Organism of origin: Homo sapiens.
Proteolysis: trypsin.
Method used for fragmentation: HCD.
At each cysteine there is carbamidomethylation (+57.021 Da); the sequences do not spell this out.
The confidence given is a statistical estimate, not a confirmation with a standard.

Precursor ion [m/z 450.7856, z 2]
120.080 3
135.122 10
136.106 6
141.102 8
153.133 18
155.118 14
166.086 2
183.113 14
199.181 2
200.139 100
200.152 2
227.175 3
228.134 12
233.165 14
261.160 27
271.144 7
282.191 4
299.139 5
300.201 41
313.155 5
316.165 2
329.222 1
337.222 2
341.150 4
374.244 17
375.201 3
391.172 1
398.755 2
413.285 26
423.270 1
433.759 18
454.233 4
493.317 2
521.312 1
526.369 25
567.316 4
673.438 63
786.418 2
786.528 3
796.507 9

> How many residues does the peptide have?
The peptide is 7 residues long.

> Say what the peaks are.
y1 at 153.13, y2 at 300.20, y3 at 413.29, y4 at 526.37, y5 at 673.44, y5²⁺ at 337.22, y6 at 786.53, b2 at 228.13, b3 at 375.20, y1-H2O at 135.12, y1-NH3 at 136.11, y2-H2O at 282.19, a2 at 200.14, int LL-CO at 199.18, int LL at 227.18, int IF-CO at 233.17, int IF at 261.16, int IFL at 374.24, int FLLF at 521.31, F immonium at 120.08

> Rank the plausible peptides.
{"NIFLLFK[Label:13C(6)]": "99%"}